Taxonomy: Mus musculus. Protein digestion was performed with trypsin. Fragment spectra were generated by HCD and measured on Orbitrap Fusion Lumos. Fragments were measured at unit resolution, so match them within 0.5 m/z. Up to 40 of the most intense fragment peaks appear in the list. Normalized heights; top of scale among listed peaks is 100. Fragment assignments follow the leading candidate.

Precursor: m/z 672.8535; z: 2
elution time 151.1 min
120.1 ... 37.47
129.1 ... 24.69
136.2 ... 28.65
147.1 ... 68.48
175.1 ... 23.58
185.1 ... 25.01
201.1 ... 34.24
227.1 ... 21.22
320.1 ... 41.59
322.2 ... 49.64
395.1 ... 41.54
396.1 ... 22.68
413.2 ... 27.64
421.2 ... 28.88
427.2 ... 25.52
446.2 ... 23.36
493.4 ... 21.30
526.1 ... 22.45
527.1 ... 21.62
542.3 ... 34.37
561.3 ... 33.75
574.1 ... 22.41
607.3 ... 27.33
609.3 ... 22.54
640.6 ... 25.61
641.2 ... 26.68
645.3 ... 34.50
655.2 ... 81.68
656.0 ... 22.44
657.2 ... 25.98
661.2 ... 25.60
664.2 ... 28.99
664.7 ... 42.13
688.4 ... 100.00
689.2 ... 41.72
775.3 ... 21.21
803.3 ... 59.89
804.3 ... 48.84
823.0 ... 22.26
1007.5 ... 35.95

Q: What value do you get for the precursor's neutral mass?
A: 1343.692 Da; that is (m/z − 1.00728) times 2.

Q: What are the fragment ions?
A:
120.1	imm. F
175.1	y1
320.1	b3-H2O
322.2	y2
395.1	b4
421.2	y3
542.3	b5
561.3	y10²⁺
657.2	b6
688.4	y6
689.2	y6 iso1
803.3	y7
1007.5	y9

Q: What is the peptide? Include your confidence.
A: [Gln->pyro-Glu]-QLIGM[Oxidation]DPVAVFR
Conf.: firm, 99%

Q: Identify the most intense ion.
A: Identity of m/z 688.4: y6 - the last 6 residues (PVAVFR), charge 1+.

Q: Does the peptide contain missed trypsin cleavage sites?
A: No, none.

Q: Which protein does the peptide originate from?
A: Unconventional myosin-IXb (Myo9b, Q9QY06), residues 673 to 684.

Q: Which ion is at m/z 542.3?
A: The ion at m/z 542.3 is b5, corresponding to the first 5 residues (QLIGM), charge 1+.